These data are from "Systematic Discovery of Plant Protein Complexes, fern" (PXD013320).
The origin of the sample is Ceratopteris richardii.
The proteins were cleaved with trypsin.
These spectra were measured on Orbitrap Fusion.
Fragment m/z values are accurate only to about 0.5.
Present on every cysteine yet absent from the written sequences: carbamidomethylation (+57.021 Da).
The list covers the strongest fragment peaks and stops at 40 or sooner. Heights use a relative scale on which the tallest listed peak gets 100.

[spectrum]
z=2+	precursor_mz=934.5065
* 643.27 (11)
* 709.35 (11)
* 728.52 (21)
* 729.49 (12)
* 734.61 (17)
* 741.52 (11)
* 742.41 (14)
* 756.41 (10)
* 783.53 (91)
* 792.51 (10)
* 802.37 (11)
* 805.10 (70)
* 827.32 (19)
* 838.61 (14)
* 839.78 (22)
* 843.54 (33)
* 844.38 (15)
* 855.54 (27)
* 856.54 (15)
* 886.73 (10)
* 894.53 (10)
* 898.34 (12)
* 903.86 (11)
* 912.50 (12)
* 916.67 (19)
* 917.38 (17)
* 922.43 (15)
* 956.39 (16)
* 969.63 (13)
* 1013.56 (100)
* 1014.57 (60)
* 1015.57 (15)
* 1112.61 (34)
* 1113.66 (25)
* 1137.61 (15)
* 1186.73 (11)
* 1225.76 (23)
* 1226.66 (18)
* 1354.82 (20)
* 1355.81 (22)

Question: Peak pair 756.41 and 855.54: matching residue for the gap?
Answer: With a residue mass of 99.07, valine (V) matches the gap of 99.13.

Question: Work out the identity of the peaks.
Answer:
728.52 → y_6
843.54 → y_7
1013.56 → y_9
1112.61 → y_10
1225.76 → y_11
1354.82 → y_12
734.61 → y_13++
643.27 → b_6
756.41 → b_7
855.54 → b_8
912.50 → b_9
894.53 → b_9-H2O
729.49 → y_6 isotope
844.38 → y_7 isotope
856.54 → b_8 isotope
1014.57 → y_9 isotope
1113.66 → y_10 isotope
1226.66 → y_11 isotope

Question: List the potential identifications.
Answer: GLDDIELVGIDLQDKPK
Probability: 0.99
Runners-up: none found

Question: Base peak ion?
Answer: m/z 1013.56 represents y_9, namely the last 9 residues (GIDLQDKPK), charge 1+.

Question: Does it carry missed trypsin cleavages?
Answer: Zero.

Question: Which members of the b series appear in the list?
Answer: b6, b7, b8 and b9.

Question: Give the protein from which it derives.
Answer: Uncharacterized protein (KP509_10G009200, A0A8T2TUS9), residues 45 to 61.